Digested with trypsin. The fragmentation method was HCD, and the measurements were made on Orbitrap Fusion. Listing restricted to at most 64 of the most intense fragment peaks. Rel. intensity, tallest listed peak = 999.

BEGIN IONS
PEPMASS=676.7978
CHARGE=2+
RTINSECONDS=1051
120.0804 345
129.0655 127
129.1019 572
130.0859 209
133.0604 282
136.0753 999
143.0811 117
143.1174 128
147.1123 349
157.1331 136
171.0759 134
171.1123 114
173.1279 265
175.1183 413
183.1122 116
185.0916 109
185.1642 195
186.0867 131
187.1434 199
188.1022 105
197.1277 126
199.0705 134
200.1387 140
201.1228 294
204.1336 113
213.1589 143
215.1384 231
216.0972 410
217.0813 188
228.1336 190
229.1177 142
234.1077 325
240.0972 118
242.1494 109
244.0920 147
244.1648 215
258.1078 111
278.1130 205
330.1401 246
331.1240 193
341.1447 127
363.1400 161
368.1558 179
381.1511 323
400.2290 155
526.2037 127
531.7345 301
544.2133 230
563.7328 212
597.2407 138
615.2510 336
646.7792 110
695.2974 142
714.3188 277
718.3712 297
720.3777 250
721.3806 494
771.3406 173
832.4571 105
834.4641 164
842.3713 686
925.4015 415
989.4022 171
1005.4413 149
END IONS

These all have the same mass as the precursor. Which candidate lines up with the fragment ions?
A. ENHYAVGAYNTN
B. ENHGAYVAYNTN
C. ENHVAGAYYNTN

(A)
Compare the matched b and y ions: 10 for A, 7 for B and 6 for C.

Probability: 99%
Fragment assignments:
133.0604	y1
136.0753	immonium Y
216.0972	a2
217.0813	y2-NH3
228.1336	internal-AVG
234.1077	y2
244.0920	b2
330.1401	y3-H2O
331.1240	y3-NH3
363.1400	b3-H2O
381.1511	b3
526.2037	b4-H2O
544.2133	b4
597.2407	b5-H2O
615.2510	b5
714.3188	b6
771.3406	b7
842.3713	b8
1005.4413	b9